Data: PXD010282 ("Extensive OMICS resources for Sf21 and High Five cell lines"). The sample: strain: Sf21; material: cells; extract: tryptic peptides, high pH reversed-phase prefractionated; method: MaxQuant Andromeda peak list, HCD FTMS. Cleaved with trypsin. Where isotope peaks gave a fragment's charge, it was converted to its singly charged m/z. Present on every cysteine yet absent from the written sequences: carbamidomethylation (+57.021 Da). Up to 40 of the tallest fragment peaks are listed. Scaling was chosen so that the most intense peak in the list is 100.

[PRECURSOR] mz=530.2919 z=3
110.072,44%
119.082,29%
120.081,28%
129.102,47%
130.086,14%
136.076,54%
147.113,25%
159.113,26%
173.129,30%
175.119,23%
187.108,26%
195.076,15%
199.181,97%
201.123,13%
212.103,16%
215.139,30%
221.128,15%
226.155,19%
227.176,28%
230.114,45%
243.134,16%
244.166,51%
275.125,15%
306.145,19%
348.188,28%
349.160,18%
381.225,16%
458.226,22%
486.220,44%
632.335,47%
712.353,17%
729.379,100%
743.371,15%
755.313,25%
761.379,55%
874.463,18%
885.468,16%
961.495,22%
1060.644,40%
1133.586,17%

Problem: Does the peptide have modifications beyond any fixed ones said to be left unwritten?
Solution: No modification to report.

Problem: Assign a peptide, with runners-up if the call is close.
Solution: LLTQTFGVPNHHPK (99%)

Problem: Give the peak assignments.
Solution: 729.379 [y6+] | 199.181 [a2+] | 244.166 [y2+] | 129.102 [y1-H2O+] | 230.114 [int. TQ] | 486.220 [int. PNHH] | 110.072 [immonium H] | 215.139 [int. LT] | 120.081 [immonium F] | 227.176 [b2+] | 147.113 [y1+] | 226.155 [y2-H2O+] | 306.145 [int. TFG] | 349.160 [int. PNH] | 712.353 [y6-NH3+] | 1133.586 [y10+] | 212.103 [int. PN] | 381.225 [y3+] | 885.468 [y8+] | 275.125 [int. HH] | 130.086 [y1-NH3+]

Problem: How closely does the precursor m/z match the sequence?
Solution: +1.1 ppm, based on a calculated m/z of 530.2913.

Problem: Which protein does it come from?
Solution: Ribosome biogenesis protein BRX1 homolog (LOC118281648, A0A9R0DKB6, Spodoptera frugiperda), residues 173 to 186; it is shared, with other genes numbering 1.

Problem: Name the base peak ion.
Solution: m/z 729.379 is assigned as y6+, that is, the last 6 residues (PNHHPK), charge 1+.

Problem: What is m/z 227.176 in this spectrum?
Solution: m/z: 227.176 | Ion: b2+ | Description: the first 2 residues (LL), charge 1+